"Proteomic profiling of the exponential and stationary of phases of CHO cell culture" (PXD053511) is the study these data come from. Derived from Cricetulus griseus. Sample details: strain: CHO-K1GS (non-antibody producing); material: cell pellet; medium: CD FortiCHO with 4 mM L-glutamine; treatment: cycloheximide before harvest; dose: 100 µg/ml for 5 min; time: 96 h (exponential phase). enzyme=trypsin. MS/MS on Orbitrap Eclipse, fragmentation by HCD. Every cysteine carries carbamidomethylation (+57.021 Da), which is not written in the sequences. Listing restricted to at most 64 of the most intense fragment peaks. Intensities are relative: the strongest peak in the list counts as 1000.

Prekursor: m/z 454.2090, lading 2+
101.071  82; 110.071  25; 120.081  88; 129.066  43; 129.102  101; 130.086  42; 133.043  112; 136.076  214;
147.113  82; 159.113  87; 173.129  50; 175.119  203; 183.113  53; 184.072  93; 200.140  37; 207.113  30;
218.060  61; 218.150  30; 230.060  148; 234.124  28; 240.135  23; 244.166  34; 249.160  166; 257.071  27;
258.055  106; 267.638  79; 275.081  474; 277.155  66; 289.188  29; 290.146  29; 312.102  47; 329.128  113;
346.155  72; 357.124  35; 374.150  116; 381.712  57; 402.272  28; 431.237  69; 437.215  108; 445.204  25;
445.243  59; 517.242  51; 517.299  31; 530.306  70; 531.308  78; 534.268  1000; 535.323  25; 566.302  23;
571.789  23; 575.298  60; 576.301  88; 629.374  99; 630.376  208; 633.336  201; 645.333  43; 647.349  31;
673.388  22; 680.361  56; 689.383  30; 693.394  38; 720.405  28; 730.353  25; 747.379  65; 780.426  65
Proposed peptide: CNVPFDR
Certainty: very high, 99%
Formula: C38H58N12O12S
Calculated monoisotopic mass: 906.4018 Da
Error: +1.8 ppm
Share of listed intensity explained: 49%
Neutral mass: 906.403 Da
Order not fixed by the main ion series: none
Peak labels:
101.071  82 [?]; 110.071  25 [?]; 120.081  88 [immonium F]; 129.066  43 [?]; 129.102  101 [?]; 130.086  42 [?]; 133.043  112 [a1]; 136.076  214 [?];
147.113  82 [?]; 159.113  87 [?]; 173.129  50 [?]; 175.119  203 [y1]; 183.113  53 [?]; 184.072  93 [?]; 200.140  37 [?]; 207.113  30 [?];
218.060  61 [?]; 218.150  30 [?]; 230.060  148 [?]; 234.124  28 [?]; 240.135  23 [?]; 244.166  34 [?]; 249.160  166 [?]; 257.071  27 [b2-H2O];
258.055  106 [b2-NH3]; 267.638  79 [y4^2]; 275.081  474 [b2]; 277.155  66 [?]; 289.188  29 [?]; 290.146  29 [y2]; 312.102  47 [?]; 329.128  113 [?];
346.155  72 [a3]; 357.124  35 [b3-NH3]; 374.150  116 [b3]; 381.712  57 [?]; 402.272  28 [?]; 431.237  69 [?]; 437.215  108 [y3]; 445.204  25 [precursor-H2O^2];
445.243  59 [?]; 517.242  51 [y4-NH3]; 517.299  31 [?]; 530.306  70 [?]; 531.308  78 [?]; 534.268  1000 [y4]; 535.323  25 [?]; 566.302  23 [?];
571.789  23 [?]; 575.298  60 [?]; 576.301  88 [?]; 629.374  99 [?]; 630.376  208 [?]; 633.336  201 [y5]; 645.333  43 [?]; 647.349  31 [?];
673.388  22 [?]; 680.361  56 [?]; 689.383  30 [?]; 693.394  38 [?]; 720.405  28 [?]; 730.353  25 [y6-NH3]; 747.379  65 [y6]; 780.426  65 [?]
Likely co-fragmented peptide: QVYDIAAK, charge 2, m/z 454.25; its peaks: y1 147.11, y2 218.15, y3 289.19, y4 402.27, y5 517.30, y6 680.36